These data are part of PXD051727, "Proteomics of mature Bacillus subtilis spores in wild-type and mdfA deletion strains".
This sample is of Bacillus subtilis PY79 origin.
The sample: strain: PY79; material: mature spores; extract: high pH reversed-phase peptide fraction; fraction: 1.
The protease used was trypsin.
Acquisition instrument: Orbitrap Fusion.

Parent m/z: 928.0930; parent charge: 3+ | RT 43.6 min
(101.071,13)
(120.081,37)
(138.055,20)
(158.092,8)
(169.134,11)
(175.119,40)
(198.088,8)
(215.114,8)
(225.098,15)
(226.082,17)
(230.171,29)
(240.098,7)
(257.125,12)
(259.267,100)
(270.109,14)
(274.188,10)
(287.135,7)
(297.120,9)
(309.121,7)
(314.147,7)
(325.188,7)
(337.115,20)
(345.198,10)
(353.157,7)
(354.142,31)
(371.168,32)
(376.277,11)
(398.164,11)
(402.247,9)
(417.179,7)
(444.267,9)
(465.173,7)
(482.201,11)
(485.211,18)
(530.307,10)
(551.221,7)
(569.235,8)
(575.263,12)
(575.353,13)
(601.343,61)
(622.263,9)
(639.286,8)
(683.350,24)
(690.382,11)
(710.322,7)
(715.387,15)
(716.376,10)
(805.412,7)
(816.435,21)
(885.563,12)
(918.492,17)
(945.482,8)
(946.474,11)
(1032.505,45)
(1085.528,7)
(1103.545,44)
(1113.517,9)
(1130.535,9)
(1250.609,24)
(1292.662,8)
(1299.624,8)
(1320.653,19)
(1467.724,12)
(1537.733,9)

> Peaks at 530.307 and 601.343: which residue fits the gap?
Taking the difference yields 71.036, in agreement with alanine (A), residue mass 71.037.

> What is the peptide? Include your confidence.
QNQQSAAGQGQFGTEFASETNAQQVR
ID confidence: 99%

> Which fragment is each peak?
175.119 (y1); 274.188 (y2); 402.247 (y3); 530.307 (y4); 601.343 (y5); 715.387 (y6); 816.435 (y7); 945.482 (y8); 1032.505 (y9); 1103.545 (y10); 1250.609 (y11); 1537.733 (y14); 371.168 (b3); 158.092 (y1-NH3); 1085.528 (y10-H2O); 225.098 (b2-H2O); 226.082 (b2-NH3); 353.157 (b3-H2O); 354.142 (b3-NH3); 482.201 (b4-NH3); 569.235 (b5-NH3); 639.286 (b6-H2O); 710.322 (b7-H2O); 101.071 (a1); 215.114 (a2); 257.125 (internal QQ); 287.135 (internal QSA); 314.147 (internal QGQ); 120.081 (Imm-F)

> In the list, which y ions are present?
y1, y2, y3, y4, y5, y6, y7, y8, y9, y10, y11 and y14.

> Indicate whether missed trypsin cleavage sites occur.
No, none.

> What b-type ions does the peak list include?
b3.

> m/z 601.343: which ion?
That's y5 at m/z 601.343, in other words the last 5 residues (AQQVR), charge 1+.